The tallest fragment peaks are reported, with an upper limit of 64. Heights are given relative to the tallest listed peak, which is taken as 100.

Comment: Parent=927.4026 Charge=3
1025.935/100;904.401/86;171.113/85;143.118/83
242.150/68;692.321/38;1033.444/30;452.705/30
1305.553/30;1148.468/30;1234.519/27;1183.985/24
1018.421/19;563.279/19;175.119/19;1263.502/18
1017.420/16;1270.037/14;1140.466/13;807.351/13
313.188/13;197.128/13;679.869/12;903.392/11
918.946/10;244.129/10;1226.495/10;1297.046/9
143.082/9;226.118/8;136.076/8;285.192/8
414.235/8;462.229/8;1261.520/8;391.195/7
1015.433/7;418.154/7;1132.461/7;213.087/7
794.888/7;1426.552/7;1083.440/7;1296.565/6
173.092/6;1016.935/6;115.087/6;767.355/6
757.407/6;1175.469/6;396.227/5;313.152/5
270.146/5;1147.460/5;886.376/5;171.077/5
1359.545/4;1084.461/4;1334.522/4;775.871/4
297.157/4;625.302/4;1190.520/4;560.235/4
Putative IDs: {"AVAATSNDPQRENYDDEPDETASER": 0.99}
Mods: none
Chemical formula: C111H170N34O50
Calculated mass: 2779.1805 Da
Precursor mass error: +2.0 ppm
Matched intensity: 85%
Precursor neutral mass: 2779.186 Da
Order taken from the database: A1-V2, P9-N13, S23-E24
Fragment matches: 115.087 internal AA-28, 136.076 Imm-Y, 143.082 internal AA, 143.118 a(2), 171.113 b(2), 173.092 internal AT, 175.119 y(1), 213.087 internal DP, 226.118 internal PQ, 242.150 b(3), 244.129 internal AAT, 285.192 a(4), 313.188 b(4), 391.195 y(3), 396.227 b(5)-18, 414.235 b(5), 418.154 internal TSND, 452.705 y(8)^2, 462.229 y(4), 563.279 y(5), 625.302 internal PQREN, 692.321 y(6), 807.351 y(7), 904.401 y(8), 1015.433 y(9)-18, 1016.935 y(17)-18^2, 1017.420 y(17)-17^2, 1025.935 y(17)^2, 1033.444 y(9), 1083.440 y(18)^2, 1140.466 y(19)^2, 1148.468 y(10), 1175.469 y(20)-17^2, 1183.985 y(20)^2, 1234.519 y(21)^2, 1261.520 y(22)-17^2, 1263.502 y(11), 1270.037 y(22)^2, 1297.046 y(23)-17^2, 1305.553 y(23)^2, 1426.552 y(12)

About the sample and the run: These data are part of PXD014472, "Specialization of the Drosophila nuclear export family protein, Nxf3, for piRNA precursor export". The biological material was derived from Drosophila melanogaster. Sample details: strain: w1118; material: ovary; genotype: wild type (control); time: 3-5 days old; treatment: Nxf3 immunoprecipitation; extract: anti-Nxf3 immunoprecipitate, on-bead trypsin digest. Peptides were produced with trypsin as the protease. Data were collected with HCD fragmentation on Q Exactive HF.